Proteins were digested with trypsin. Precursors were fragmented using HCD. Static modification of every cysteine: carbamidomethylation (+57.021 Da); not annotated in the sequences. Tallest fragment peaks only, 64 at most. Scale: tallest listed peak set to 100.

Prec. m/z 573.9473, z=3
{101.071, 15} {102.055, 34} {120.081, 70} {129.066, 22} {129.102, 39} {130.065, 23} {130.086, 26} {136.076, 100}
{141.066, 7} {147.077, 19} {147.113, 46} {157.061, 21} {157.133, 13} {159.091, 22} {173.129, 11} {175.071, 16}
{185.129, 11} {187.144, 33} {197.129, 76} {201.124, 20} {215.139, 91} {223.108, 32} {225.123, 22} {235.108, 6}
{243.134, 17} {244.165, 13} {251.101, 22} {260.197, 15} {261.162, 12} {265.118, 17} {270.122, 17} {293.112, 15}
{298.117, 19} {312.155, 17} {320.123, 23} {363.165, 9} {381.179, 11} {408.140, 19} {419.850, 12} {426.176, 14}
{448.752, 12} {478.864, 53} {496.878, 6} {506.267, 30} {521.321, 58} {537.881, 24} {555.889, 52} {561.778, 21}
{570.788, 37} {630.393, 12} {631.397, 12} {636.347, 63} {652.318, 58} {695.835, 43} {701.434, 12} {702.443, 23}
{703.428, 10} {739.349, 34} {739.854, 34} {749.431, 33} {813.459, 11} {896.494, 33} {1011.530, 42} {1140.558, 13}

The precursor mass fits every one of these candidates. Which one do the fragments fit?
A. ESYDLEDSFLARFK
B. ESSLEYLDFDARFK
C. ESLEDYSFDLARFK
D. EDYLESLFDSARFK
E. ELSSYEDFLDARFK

E - ELSSYEDFLDARFK.

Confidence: 99%
Marked peaks:
a(1): 102.055
immonium F: 120.081
y(1)-H2O: 129.102
y(1)-NH3: 130.086
immonium Y: 136.076
internal SS-CO: 147.077
y(1): 147.113
internal SS-H2O: 157.061
internal LS-CO: 173.129
internal SS: 175.071
internal LS: 201.124
a(2): 215.139
internal SY-CO: 223.108
b(2)-H2O: 225.123
b(2): 243.134
internal SY: 251.101
y(4) 2+: 261.162
internal YE-CO: 265.118
internal YE: 293.112
b(3)-H2O: 312.155
internal YED: 408.140
y(7) 2+: 448.752
y(8) 2+: 506.267
y(4): 521.321
y(9)-H2O 2+: 561.778
y(9) 2+: 570.788
y(5): 636.347
y(10) 2+: 652.318
y(11) 2+: 695.835
y(12) 2+: 739.349
y(12) 2+ isotope: 739.854
y(6): 749.431
y(7): 896.494
y(8): 1011.530
y(9): 1140.558